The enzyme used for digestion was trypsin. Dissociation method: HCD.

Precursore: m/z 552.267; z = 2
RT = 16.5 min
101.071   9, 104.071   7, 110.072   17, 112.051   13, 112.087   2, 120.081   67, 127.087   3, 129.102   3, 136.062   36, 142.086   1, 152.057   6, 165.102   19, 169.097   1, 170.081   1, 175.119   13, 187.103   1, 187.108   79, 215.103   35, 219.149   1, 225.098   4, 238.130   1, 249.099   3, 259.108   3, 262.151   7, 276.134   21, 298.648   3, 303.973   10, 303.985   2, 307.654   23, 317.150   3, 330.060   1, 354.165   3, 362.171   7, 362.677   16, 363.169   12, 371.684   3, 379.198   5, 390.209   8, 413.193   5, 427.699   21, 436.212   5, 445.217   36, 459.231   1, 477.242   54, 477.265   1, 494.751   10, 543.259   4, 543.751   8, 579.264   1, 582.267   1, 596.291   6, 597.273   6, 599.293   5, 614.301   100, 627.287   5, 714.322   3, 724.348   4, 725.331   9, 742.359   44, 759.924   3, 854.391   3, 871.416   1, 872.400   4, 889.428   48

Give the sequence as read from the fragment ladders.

A precursor at m/z 552.267 with charge 2+ means a neutral mass of 1102.519 Da.

Stepping through the y ions from the C-terminus, beginning from water plus a proton (19.018):
y1 175.119: +156.101 = R
y2 262.151: +87.032 = S
y3 390.209: +128.058 = Q
y4 477.242: +87.033 = S
y5 614.301: +137.059 = H
y6 742.359: +128.058 = Q
y7 889.428: +147.069 = F
Spacing between the final y ion and MH+: 214.10 = tentatively D + V, order unknown

Take a proton (1.007) as the start and read the b series from the N-terminus:
b2 215.103: +214.096 = tentatively D + V, order unknown
b3 362.171: +147.068 = F
b5 627.287: +265.116 = tentatively H + Q, order unknown
b6 714.322: +87.035 = S
Final b -> MH+ less water: 371.19 = an unassigned stretch

Reading, N- to C-terminus: <gap 214.096>FQHSQSR (unresolved stretches are given as masses).

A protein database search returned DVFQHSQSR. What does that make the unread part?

DV accounts for the 214.096 gap (calc. 214.095).
The peptide's calculated mass is 1102.516 Da.

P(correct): 99%
Peaks accounted for: Imm-Q = 101.07, Imm-H = 110.07, Imm-R-NH3 = 112.09, Imm-F = 120.08, y1+ = 175.12, a2+ = 187.11, b2+ = 215.10, internal HS = 225.10, y2+ = 262.15, internal FQ = 276.13, y5-H2O++ = 298.65, y5++ = 307.65, b3+ = 362.17, y6-H2O++ = 362.68, y6-NH3++ = 363.17, y6++ = 371.68, y3+ = 390.21, internal FQH = 413.19, y7-H2O++ = 436.21, y7++ = 445.22, y4-H2O+ = 459.23, y4+ = 477.24, y8++ = 494.75, precursor-H2O++ = 543.26, precursor-NH3++ = 543.75, y5-H2O+ = 596.29, y5-NH3+ = 597.27, a5+ = 599.29, y5+ = 614.30, b5+ = 627.29, b6+ = 714.32, y6-H2O+ = 724.35, y6-NH3+ = 725.33, y6+ = 742.36, y7-H2O+ = 871.42, y7-NH3+ = 872.40, y7+ = 889.43